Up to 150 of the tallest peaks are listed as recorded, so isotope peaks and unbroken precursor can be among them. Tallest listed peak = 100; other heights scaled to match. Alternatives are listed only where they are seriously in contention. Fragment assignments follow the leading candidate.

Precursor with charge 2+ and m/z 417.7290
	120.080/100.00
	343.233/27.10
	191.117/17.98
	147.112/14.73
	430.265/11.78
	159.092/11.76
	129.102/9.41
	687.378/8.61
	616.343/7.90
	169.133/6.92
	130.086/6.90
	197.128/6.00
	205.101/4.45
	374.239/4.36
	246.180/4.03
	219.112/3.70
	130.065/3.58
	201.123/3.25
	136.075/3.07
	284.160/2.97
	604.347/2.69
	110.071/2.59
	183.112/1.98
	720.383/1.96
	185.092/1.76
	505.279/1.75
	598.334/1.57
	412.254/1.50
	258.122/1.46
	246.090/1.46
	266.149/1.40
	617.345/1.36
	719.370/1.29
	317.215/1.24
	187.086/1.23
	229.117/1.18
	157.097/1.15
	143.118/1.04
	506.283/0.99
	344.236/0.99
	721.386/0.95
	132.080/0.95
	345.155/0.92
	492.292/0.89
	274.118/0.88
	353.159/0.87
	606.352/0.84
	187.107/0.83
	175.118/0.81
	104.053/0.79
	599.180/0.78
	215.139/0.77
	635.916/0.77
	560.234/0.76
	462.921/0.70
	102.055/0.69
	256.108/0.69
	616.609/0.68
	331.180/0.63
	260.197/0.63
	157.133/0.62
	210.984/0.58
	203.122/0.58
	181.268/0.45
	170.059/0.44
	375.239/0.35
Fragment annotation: 120.08 -> F immonium; 129.10 -> y1-18; 130.09 -> y1-17; 147.11 -> y1; 157.10 -> int SP-28; 159.09 -> W immonium; 169.13 -> int PV-28; 185.09 -> int SP; 191.12 -> a2; 197.13 -> int PV; 219.11 -> b2; 246.18 -> y2; 256.11 -> int WS-18; 258.12 -> int AW; 266.15 -> int SPV-18; 274.12 -> int WS; 284.16 -> int SPV; 343.23 -> y3; 344.24 -> y3 isotope; 345.16 -> int AWS; 412.25 -> y4-18; 430.27 -> y4; 598.33 -> y5-18; 616.34 -> y5; 617.35 -> y5 isotope; 687.38 -> y6
Peptide call: FAWSPVK, 99%
Modified residues: none
Precursor error: -0.2 ppm
Intensity explained: 82%
Cleavages seen: 6 of 6
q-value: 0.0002
Precursor neutral mass: 833.443 Da
Likely also present: LDVMGGLK [z=2] - 229.12 -> b2; 260.20 -> y2; 317.22 -> y3; 374.24 -> y4; 505.28 -> y5; 604.35 -> y6; 719.37 -> y7

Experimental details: Conditions of this sample: material: cell pellet. Digest: trypsin. Measured on Q Exactive.